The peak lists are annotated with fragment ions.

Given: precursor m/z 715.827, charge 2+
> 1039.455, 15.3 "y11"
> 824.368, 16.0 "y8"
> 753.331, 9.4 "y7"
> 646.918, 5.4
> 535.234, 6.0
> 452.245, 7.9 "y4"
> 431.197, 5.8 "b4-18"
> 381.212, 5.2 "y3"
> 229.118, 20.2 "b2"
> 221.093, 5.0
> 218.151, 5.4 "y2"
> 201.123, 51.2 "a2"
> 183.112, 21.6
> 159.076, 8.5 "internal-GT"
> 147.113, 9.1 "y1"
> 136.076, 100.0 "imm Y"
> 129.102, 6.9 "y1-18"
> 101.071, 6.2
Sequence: EVYGGTAGEDAYAK
Estimated confidence: near certain
Monoisotopic mass: 1429.6361 Da; Explained intensity: 85%; Cleavages seen: 8 of 13; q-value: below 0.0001; Protein: Uncharacterized protein (LOC100784153, I1JD85); Residues: 310-323; Protein's organism: Glycine max; Neutral mass: 1429.639 Da

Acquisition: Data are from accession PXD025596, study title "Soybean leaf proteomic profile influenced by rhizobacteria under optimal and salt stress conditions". The sample derives from Glycine max. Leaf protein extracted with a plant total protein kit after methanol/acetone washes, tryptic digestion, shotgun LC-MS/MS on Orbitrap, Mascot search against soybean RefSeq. Protease: trypsin. Acquisition instrument: Q Exactive HF.